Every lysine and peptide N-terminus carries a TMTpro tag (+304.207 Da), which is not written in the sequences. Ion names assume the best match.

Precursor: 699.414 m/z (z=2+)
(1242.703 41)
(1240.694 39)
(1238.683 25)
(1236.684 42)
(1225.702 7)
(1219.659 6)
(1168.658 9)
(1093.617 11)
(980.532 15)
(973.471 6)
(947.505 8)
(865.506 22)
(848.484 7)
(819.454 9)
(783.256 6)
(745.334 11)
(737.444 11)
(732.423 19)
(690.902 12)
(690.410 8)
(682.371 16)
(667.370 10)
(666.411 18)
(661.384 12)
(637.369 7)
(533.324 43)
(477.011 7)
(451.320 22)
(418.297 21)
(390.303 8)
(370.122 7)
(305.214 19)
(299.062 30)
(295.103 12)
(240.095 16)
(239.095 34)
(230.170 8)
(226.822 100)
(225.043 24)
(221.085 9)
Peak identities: [(451.320, "y1 +K"), (666.411, "y3 +SQ"), (737.444, "y4 +A"), (865.506, "y5 +Q"), (980.532, "y6 +D"), (418.297, "b1 +L"), (533.324, "b2 +D"), (661.384, "b3 +Q"), (732.423, "b4 +A"), (819.454, "b5 +S"), (947.505, "b6 +Q"), (848.484, "y5-NH3"), (390.303, "a1"), (690.410, "prec-H2O(2+)"), (690.902, "prec-NH3(2+)"), (305.214, "intact tag")]
Peptide: LDQASQK (very strong, 99%)
Modified residues: only the fixed ones | Formula: C48[13C]14H106N12[15N]4O19 | Explained intensity: 35% | Order not shown by the fragments: none

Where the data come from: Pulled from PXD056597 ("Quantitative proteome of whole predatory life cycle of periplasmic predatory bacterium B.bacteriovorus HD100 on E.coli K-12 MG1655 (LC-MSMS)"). Biological source: Bdellovibrio bacteriovorus HD100. Sample details: strain: HD100 and K-12 MG1655; material: cell pellet; genotype: wild type; medium: Ca/HEPES buffer. Digestion enzyme: trypsin. Mass spectrometer: Orbitrap Fusion Lumos.